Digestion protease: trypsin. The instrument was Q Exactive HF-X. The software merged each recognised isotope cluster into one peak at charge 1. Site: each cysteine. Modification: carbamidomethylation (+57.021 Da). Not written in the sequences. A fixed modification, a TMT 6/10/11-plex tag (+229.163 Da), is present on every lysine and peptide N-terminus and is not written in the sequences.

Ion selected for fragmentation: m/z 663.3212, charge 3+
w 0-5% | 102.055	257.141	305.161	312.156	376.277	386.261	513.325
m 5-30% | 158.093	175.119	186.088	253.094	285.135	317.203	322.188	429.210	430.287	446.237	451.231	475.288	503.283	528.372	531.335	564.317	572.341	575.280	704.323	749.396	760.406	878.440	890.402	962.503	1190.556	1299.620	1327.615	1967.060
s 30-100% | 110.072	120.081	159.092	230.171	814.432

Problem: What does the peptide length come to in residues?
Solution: Residue count: 14.

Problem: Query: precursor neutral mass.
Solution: Result 1986.942 Da; calc: (m/z − 1.00728) × 3.

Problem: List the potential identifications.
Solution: SWPVDFHWEEPSSR
Confidence: confident
Could also be: n/a

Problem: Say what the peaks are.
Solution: 102.055: Imm-E, 110.072: Imm-H, 120.081: Imm-F, 158.093: y1-NH3, 159.092: Imm-W, 175.119: y1, 230.171: intact tag, 257.141: int(FH-CO), 285.135: int(FH), 312.156: int(PVD), 317.203: b1, 429.210: y4-NH3, 446.237: y4, 475.288: a2, 503.283: b2, 572.341: a3, 575.280: y5, 704.323: y6, 814.432: b5, 890.402: y7

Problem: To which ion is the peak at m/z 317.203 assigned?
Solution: m/z: 317.203 | Ion: b1 | Description: the first residue (S), charge 1+

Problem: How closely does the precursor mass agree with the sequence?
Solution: A theoretical m/z of 663.3215 puts the error at -0.5 ppm.